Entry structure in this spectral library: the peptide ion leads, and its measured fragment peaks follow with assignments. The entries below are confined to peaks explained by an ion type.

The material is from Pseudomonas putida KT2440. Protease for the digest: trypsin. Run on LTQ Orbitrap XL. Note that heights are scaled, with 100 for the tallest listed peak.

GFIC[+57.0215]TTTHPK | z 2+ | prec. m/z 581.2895
> (86.097, 100) [Imm-L/I]
> (110.072, 24) [Imm-H]
> (120.081, 7) [Imm-F]
> (129.102, 6) [y(1)-H2O]
> (147.113, 3) [y(1)]
> (177.102, 40) [a(2)]
> (205.097, 31) [b(2)]
> (244.166, 22) [y(2)]
> (422.703, 7) [y(7) 2+]
> (684.368, 30) [y(6)]
> (844.395, 55) [y(7)]
> (957.483, 13) [y(8)]
Probability correct: 0.99